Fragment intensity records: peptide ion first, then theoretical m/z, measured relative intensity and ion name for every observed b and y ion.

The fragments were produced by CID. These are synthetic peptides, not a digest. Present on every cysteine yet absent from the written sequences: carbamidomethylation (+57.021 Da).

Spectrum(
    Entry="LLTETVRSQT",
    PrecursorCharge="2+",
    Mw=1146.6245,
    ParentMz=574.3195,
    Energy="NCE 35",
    mz_array=[227.175,295.666,328.223,335.156,346.190,407.245,450.761,457.266,461.235,491.257,514.790,517.777,558.313,590.326,657.382,691.373,813.483,820.416,900.515,921.464,1028.573],
    intensity_array=[79,11,56,34,22,22,56,79,157,202,999,67,112,123,56,135,180,101,56,303,67],
    annotation=["b2","y5^2","b3","y3","y6^2","b7^2","b8^2","b4","y8^2","y4","b9^2","y9^2","b5","y5","b6","y6","b7","y7","b8","y8","b9"]
)

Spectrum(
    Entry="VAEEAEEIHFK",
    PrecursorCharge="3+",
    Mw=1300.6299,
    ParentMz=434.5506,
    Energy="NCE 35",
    mz_array=[171.113,294.181,300.155,337.187,401.708,501.748,504.735,544.324,566.269,601.788,673.367,802.409,873.446],
    intensity_array=[100,30,10,10,20,80,20,20,999,829,30,10,10],
    annotation=["b2","y2","b3","y5^2","y6^2","y8^2","b9^2","y4","y9^2","y10^2","y5","y6","y7"]
)

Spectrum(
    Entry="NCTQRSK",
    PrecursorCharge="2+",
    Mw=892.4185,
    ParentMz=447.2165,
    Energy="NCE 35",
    mz_array=[147.113,234.145,275.081,310.180,330.648,374.164,376.129,390.246,504.187,518.305,619.352,660.288,747.320,779.383],
    intensity_array=[30,70,370,40,20,40,80,929,20,290,999,110,120,30],
    annotation=["y1","y2","b2","y5^2","b5^2","b6^2","b3","y3","b4","y4","y5","b5","b6","y6"]
)

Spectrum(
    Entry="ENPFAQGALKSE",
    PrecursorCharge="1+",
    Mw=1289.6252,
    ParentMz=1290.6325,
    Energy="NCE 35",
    mz_array=[476.271,547.309,559.251,604.330,687.310,732.389,744.331,803.426,815.368,928.452,950.494,1047.547,1056.547,1143.579,1161.590],
    intensity_array=[30,30,10,250,80,60,60,210,420,959,40,999,160,749,340],
    annotation=["y4","y5","b5","y6","b6","y7","b7","y8","b8","b9","y9","y10","b10","b11","y11"]
)

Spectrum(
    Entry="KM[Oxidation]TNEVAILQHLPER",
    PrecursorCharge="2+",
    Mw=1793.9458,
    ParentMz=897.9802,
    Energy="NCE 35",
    mz_array=[401.214,514.298,572.805,588.348,620.271,651.357,652.870,709.891,719.339,746.403,760.415,779.416,790.376,810.924,833.933,892.500,1005.584,1016.544,1076.621,1144.603,1175.690,1281.662,1304.732,1394.746,1418.775,1519.823,1620.841],
    intensity_array=[619,285,48,48,95,476,143,95,143,48,190,523,143,143,999,333,238,190,666,143,285,95,95,476,95,190,95],
    annotation=["y3","y4","b10^2","y10^2","b5","y5","y11^2","y12^2","b6","b13^2","y13^2","y6","b7","b14^2","y14^2","y7","y8","b9","y9","b10","y10","b11","y11","b12","y12","y13","b14"]
)